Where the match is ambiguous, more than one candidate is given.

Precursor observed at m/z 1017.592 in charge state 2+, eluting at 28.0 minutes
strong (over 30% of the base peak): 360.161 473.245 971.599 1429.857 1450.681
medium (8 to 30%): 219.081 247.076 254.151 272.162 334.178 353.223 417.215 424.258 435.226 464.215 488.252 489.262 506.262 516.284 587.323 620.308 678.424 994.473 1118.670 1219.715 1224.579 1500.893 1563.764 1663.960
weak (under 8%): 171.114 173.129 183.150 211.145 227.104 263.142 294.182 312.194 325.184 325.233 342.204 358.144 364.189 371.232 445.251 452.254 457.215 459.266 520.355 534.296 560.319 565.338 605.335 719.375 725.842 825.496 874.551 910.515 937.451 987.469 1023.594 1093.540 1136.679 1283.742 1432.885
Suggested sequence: VATVYAPITFPPASVLLFK (confidence 99%)
Elemental formula: C101H156N20O24 | Monoisotopic mass: 2033.1601 Da | Intensity explained: 49% | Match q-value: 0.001 | Source protein: Pre-rRNA-processing protein TSR1 homolog (TSR1, Q2NL82) | Protein's organism: Homo sapiens | Neutral mass: 2033.169 Da | Order taken from the database: V1-A2, P7-I8, P12-V15, F18-K19
Matched peaks: 171.114 [b2], 183.150 [internal-PI-CO], 211.145 [internal-PI], 254.151 [b3-H2O], 263.142 [internal-VY], 272.162 [b3], 294.182 [y2], 312.194 [internal-PIT], 334.178 [internal-VYA], 353.223 [b4-H2O], 364.189 [internal-TVY], 371.232 [b4], 435.226 [internal-ATVY], 445.251 [internal-YAPI], 452.254 [internal-PPASV], 459.266 [internal-PITF], 516.284 [b5-H2O], 520.355 [y4], 534.296 [b5], 565.338 [internal-PPASVL], 587.323 [b6-H2O], 605.335 [b6], 874.551 [y8], 971.599 [y9], 1118.670 [y10], 1219.715 [y11], 1429.857 [y13], 1500.893 [y14], 1663.960 [y15]

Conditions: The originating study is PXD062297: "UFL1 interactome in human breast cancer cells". organism=Homo sapiens. Sample conditions: strain: MDA-MB-231; material: cells; genotype: stable expression of Flag-UFL1; treatment: MG132; anti-Flag pull-down of Flag-UFL1; time: 6 h MG132; extract: anti-Flag immunoprecipitate, in-gel tryptic digest. The proteins had been digested by trypsin. Instrument used: Q Exactive. Fragmentation used: HCD.